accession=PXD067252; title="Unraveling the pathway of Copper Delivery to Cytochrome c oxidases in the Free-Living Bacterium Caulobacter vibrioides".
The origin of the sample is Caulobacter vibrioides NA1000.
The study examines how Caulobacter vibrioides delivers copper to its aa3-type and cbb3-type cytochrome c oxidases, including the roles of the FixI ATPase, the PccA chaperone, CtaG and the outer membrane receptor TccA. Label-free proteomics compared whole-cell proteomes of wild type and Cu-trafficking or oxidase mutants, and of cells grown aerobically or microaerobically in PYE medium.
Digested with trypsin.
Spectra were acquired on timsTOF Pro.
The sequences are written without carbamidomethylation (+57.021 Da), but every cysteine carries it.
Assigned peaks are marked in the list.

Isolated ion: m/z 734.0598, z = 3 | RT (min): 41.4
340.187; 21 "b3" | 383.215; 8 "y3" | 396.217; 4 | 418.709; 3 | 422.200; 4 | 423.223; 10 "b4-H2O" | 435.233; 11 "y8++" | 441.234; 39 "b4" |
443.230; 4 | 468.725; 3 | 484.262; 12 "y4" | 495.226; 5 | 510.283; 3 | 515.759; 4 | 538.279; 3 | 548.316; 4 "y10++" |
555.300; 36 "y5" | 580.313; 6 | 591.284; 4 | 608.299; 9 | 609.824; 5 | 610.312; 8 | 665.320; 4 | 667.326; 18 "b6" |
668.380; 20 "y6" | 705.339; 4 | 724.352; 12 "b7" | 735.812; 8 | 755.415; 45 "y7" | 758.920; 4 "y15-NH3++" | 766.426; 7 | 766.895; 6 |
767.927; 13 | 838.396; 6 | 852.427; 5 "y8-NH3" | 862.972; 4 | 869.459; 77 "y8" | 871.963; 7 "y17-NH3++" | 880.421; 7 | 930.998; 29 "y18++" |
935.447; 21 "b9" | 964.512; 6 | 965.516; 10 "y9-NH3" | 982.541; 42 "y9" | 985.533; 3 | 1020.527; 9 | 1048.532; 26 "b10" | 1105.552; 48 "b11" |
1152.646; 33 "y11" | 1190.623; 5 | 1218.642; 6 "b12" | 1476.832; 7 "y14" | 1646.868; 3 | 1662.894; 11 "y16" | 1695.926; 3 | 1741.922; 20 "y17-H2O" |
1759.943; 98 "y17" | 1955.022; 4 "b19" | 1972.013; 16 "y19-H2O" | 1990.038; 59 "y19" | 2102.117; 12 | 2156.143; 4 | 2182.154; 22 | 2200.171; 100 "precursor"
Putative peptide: PIETPEGPNIGLINSLATHAR
Match probability: 0.99
Modifications: none
Calculated monoisotopic mass: 2199.1648 Da
Intensity explained: 82%
Protein: DNA-directed RNA polymerase subunit beta (rpoB, B8GZW7)
Location: 568-588
Taxon: Caulobacter vibrioides
Specificity: one end was not made by the enzyme
Residues whose order the peaks leave open: P1-I2, P8-N9, A20-R21